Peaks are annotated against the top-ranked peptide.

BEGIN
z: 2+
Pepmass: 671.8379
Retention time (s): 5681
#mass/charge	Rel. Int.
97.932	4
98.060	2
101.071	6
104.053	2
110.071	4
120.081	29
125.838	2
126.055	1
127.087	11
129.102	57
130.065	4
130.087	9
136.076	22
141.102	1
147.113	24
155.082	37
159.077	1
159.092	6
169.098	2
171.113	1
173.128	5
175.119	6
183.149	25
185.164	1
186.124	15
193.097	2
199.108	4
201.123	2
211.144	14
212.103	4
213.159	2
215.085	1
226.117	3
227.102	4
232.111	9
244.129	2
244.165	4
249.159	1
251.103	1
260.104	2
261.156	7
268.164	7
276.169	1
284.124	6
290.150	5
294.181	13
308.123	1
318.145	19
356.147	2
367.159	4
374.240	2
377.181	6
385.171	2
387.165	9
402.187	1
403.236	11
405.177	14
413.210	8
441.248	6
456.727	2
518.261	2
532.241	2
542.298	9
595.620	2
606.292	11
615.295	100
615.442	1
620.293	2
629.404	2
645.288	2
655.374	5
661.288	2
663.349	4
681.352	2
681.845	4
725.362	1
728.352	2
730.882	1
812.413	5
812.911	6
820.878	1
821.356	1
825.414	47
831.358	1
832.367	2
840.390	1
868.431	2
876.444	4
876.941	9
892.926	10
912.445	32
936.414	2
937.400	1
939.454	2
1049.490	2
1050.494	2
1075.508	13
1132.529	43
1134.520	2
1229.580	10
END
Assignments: y1 (147.11) | y2 (294.18) | y3 (441.25) | y4 (542.30) | y6 (825.41) | y6++ (413.21) | y7 (912.45) | y7++ (456.73) | y8 (1075.51) | y9 (1132.53) | y10 (1229.58) | y10++ (615.30) | b2 (211.14) | b3 (268.16) | b5 (518.26) | b9 (1049.49) | y1-H2O (129.10) | y1-NH3 (130.09) | y2-H2O (276.17) | y10-H2O++ (606.29) | a2 (183.15) | int(PG-CO) (127.09) | int(PG) (155.08) | int(YS) (251.10) | int(PE[+57.0215]) (284.12) | int(GYS) (308.12) | int(PGY) (318.15) | int(PE[+57.0215]T-H2O) (367.16) | int(PE[+57.0215]T) (385.17) | int(PGYS) (405.18) | int(PE[+57.0215]TF) (532.24) | imm F (120.08) | imm Y (136.08) | b9 iso1 (1050.49)
Best hit: LPGYSPE[+57.0215]TFFK
Reliability: 75%

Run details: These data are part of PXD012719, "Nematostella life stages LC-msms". The sample is from Nematostella vectensis. The peptides result from digestion with trypsin. Instrument: Q Exactive (fragmentation by HCD).